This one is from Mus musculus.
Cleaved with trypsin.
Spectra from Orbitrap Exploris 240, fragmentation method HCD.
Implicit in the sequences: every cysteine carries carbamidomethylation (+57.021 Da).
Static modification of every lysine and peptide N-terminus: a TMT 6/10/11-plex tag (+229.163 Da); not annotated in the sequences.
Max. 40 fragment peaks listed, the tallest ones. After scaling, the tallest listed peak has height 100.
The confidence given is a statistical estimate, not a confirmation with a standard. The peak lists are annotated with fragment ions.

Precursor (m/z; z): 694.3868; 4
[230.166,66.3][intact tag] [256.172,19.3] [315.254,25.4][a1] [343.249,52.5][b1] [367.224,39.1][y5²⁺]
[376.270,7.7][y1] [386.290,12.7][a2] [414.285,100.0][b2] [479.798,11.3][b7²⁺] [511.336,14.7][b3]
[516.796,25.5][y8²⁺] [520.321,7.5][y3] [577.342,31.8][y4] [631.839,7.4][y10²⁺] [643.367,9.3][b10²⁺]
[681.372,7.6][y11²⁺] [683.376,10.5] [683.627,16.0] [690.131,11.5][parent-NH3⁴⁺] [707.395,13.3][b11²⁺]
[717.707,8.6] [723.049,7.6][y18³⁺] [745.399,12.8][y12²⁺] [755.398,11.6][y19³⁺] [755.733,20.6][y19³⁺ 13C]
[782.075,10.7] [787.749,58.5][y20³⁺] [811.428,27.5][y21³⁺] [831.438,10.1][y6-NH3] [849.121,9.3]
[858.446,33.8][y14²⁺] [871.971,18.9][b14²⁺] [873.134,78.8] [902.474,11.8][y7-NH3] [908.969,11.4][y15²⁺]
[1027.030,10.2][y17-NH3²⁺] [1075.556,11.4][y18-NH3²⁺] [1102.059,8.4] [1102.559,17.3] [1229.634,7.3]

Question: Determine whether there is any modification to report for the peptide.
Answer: Yes. Reportable: deamidation on N17.

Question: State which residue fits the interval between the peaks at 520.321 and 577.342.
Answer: A gap of 57.021 fits glycine (G), residue mass 57.021.

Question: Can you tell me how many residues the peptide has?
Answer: Residue count: 22.

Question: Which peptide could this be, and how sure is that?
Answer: LAPPPPRTPEQVTEIAN[+0.9840]RGGSK 99%

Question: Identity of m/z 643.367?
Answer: The peak at m/z 643.367 is b10²⁺: the first 10 residues (LAPPPPRTPE), charge 2+.